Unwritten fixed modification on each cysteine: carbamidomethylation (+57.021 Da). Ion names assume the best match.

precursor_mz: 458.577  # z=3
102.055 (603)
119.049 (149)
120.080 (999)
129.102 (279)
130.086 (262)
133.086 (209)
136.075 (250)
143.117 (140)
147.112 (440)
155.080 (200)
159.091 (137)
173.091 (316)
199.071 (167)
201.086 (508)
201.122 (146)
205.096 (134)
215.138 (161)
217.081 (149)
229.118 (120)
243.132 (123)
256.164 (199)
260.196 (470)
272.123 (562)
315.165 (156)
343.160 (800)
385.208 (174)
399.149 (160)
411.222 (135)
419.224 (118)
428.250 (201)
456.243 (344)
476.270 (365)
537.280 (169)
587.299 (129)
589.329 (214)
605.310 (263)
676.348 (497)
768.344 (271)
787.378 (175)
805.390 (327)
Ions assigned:
| m/z | ion |
|---|---|
| 147.112 | y1 |
| 260.196 | y2 |
| 476.270 | y4 |
| 605.310 | y5 |
| 676.348 | y6 |
| 805.390 | y7 |
| 201.086 | b2 |
| 272.123 | b3 |
| 343.160 | b4 |
| 456.243 | b5 |
| 129.102 | y1-H2O |
| 130.086 | y1-NH3 |
| 587.299 | y5-H2O |
| 787.378 | y7-H2O |
| 173.091 | a2 |
| 315.165 | a4 |
| 428.250 | a5 |
| 199.071 | internal-ES-H2O |
| 215.138 | internal-IE-CO |
| 217.081 | internal-ES |
| 243.132 | internal-IE |
| 256.164 | internal-AAI |
| 385.208 | internal-EAAI |
| 102.055 | Imm-E |
Leading candidate: AEAAIIEAESEIK
How sure: 0.99
Modifications: none | Chemical formula: C59H100N14O23 | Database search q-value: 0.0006 | Organism: Dictyostelium discoideum | Measured neutral mass: 1372.709 Da | Residues whose order the peaks leave open: A1-E2, S10-E11

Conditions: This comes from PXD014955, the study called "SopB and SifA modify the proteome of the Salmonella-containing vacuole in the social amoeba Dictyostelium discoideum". The study covers Dictyostelium discoideum and Salmonella enterica subsp. enterica serovar Typhimurium str. 14028S. The study asks how the Salmonella Typhimurium effectors SopB and SifA remodel the Salmonella-containing vacuole in the amoeba Dictyostelium discoideum. Fractions enriched in the vacuoles were isolated from amoebae infected with wild-type, sopB or sifA bacteria and analysed by gel-fractionated shotgun proteomics. Sample conditions: fraction: gel slice 4. enzyme=trypsin. Instrument: Q Exactive; fragmentation: HCD.